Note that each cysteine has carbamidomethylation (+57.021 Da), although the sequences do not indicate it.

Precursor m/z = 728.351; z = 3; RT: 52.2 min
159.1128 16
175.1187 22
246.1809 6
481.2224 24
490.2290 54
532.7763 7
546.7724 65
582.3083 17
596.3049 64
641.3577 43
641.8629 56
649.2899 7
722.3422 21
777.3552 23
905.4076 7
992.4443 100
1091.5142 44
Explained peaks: 175.1187 -> y1 +R, 649.2899 -> y5, 777.3552 -> y6 +Q, 905.4076 -> y7 +Q, 992.4443 -> y8 +S, 1091.5142 -> y9 +V, 490.2290 -> b8++, 546.7724 -> b9++ +I, 596.3049 -> b10++ +V, 481.2224 -> b8-H2O++, 722.3422 -> precursor-H2O+++
Candidate peptides:
#1 CGHRPNKEIVSQQEMVDR, probability 0.90
Molecular formula: C88H147N31O30S2 | Theoretical neutral mass: 2182.0372 Da | Explained intensity: 75% | Bonds covered: 7 of 17 | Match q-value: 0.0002 | Source protein: 2-methylisocitrate lyase (prpB, Q88KF6) | Protein's organism: Pseudomonas putida | Neutral mass: 2182.031 Da | Stretches of unproven order: C1-E8, E14-D17

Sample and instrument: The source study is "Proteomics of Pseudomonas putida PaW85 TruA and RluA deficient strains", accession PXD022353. The sample was sourced from Pseudomonas putida KT2440. The study asks how loss of the tRNA pseudouridine synthases TruA or RluA changes the proteome of Pseudomonas putida, in relation to an elevated mutation frequency. Wild-type, truA deletion and rluA deletion strains were grown in three independent cultures each to mid-log phase and compared by label-free whole-cell proteomics. Proteolysis was carried out with trypsin. MS used: LTQ Orbitrap XL.